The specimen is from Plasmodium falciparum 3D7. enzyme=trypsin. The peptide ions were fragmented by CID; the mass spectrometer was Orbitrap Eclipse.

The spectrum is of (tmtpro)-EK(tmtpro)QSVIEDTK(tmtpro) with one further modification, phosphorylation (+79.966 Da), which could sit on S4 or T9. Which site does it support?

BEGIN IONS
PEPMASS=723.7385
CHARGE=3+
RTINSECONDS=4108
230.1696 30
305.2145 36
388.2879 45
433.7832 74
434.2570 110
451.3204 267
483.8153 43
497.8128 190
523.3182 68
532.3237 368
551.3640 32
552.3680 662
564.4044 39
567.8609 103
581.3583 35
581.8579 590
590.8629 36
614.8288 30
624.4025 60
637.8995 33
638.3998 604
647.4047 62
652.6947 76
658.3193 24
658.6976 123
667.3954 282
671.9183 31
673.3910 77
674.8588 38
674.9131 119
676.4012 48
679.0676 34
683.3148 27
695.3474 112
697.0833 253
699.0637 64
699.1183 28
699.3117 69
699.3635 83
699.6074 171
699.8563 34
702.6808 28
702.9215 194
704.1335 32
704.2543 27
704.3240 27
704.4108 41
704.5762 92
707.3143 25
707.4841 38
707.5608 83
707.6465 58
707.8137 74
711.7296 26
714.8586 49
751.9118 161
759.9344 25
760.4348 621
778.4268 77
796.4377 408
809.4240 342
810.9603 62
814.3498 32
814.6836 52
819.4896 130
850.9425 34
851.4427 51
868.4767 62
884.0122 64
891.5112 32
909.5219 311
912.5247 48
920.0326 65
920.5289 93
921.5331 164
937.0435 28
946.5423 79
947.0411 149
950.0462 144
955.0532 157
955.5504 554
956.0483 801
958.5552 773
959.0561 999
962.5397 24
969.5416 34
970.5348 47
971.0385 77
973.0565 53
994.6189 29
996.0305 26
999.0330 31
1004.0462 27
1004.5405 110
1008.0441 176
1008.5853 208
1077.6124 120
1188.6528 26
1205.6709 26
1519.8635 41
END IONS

The modification sits at S4, so the peptide is (tmtpro)-EK(tmtpro)QS(ph)VIEDTK(tmtpro). The fragment evidence, y(2) at 552.3680, y(4) at 796.4377 and b(8)++ at 809.4240, agrees with S4 but not with T9.

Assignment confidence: 0.99
Peak identities: y(2) = 552.3680; b(8)-H3PO4++ = 760.4348; b(6)-H3PO4++ = 638.3998; b(5)-H3PO4++ = 581.8579; y(4) = 796.4377; b(4)-H3PO4++ = 532.3237; b(8)++ = 809.4240; y(5) = 909.5219; y(3) = 667.3954; y(1) = 451.3204; y(6) = 1008.5853; b(7)-H3PO4++ = 702.9215; b(3)++ = 497.8128; b(7)++ = 751.9118; y(9)-H3PO4++ = 819.4896; y(7)-H3PO4 = 1077.6124; b(1) = 434.2570; y(4)-H2O = 778.4268; b(2)++ = 433.7832; y(9)++ = 868.4767; b(9)-H3PO4++ = 810.9603; b(9)-H2O++ iso1 = 851.4427; b(8)-H3PO4 = 1519.8635; cleaved tag = 305.2145; b(9)-H2O++ = 850.9425; y(5)-H2O = 891.5112; b(3) = 994.6189; y(8)-H3PO4 = 1205.6709